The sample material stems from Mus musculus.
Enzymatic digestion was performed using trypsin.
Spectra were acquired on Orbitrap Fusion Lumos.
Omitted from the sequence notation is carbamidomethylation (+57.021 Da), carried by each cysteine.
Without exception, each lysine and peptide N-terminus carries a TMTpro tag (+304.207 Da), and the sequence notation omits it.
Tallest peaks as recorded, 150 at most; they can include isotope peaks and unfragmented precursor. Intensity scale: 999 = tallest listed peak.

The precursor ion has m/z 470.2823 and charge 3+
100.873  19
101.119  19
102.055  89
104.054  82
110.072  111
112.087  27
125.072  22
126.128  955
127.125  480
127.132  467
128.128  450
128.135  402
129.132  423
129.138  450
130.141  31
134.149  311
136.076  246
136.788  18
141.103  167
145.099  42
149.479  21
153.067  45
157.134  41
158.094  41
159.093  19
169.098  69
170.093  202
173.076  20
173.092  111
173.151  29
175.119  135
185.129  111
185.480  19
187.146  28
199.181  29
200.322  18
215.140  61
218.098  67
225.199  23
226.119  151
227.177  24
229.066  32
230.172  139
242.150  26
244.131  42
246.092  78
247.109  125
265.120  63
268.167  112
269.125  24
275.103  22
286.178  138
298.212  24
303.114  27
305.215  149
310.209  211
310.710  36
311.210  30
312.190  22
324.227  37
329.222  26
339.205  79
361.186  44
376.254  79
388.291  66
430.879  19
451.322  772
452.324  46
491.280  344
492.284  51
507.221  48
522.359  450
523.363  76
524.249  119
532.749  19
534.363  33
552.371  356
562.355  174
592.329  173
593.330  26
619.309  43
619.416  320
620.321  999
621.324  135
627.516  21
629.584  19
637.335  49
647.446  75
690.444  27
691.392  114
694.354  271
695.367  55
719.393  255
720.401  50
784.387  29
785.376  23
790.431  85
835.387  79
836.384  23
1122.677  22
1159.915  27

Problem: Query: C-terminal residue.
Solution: K = lysine.

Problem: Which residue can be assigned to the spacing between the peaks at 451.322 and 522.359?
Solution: The separation is 71.037, consistent with alanine (A) at residue mass 71.037.

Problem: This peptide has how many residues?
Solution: Length: 8 residues.

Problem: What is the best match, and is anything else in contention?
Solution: ADEVAPAK [very strong, 99%]

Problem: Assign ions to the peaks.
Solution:
102.055  Imm-E
126.128  tag reporter
127.125  tag reporter
127.132  tag reporter
128.128  tag reporter
128.135  tag reporter
129.132  tag reporter
129.138  tag reporter
130.141  tag reporter
134.149  tag reporter
141.103  int AP-CO
169.098  int AP
268.167  int VAP
305.215  cleaved tag
310.209  y3++
310.710  y3++ isotope
339.205  int VAPA
376.254  b1
451.322  y1
452.324  y1 isotope
491.280  b2
492.284  b2 isotope
522.359  y2
523.363  y2 isotope
592.329  a3
593.330  a3 isotope
619.416  y3
620.321  b3
621.324  b3 isotope
690.444  y4
691.392  a4
719.393  b4
720.401  b4 isotope
790.431  b5

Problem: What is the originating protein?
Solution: ATP-citrate synthase (Acly, Q91V92), residues 461 to 468.

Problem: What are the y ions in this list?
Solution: y1, y2, y3 and y4.

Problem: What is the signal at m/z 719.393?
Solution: The annotation at m/z 719.393 is b4, which stands for the first 4 residues (ADEV), charge 1+.